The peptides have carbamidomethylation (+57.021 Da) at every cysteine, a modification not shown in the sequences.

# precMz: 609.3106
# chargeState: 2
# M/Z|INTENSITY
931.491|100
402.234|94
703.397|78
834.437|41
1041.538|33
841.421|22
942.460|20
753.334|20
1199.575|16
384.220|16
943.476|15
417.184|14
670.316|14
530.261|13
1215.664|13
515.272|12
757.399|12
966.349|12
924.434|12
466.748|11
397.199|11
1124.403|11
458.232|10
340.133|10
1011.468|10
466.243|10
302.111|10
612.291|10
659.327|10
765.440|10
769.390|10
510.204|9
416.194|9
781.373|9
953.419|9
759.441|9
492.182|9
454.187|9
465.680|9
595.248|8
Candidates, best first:
#1 ASQPMSTLPSAK (fairly high)
Modifications: none; Chemical formula: C51H88N14O18S; Calculated monoisotopic mass: 1216.6122 Da; Error: -4.5 ppm; Matched intensity: 49%; Cleavages seen: 4 of 11; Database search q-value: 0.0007; Protein: Ly6/PLAUR domain-containing protein 4 (Lypd4, Q8BVP6); Measured neutral mass: 1216.607 Da; Residues the ladder does not order: A1-Q3, S6-L8, P9-K12
Fragment annotation:
m/z 384.220: y4-H2O
m/z 402.234: y4
m/z 530.261: int. PMSTL
m/z 703.397: y7
m/z 834.437: y8
m/z 931.491: y9
m/z 1041.538: y10-H2O

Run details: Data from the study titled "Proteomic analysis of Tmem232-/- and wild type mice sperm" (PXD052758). Source organism: Mus musculus. Sample conditions: material: sperm from caudal epididymis; time: 8 weeks old; multiplexed genotypes: Tmem232 knockout and wild type. Digestion was done with trypsin. The mass spectrometer used for acquisition was timsTOF Pro. Note that fragments of known charge are reported as if singly charged.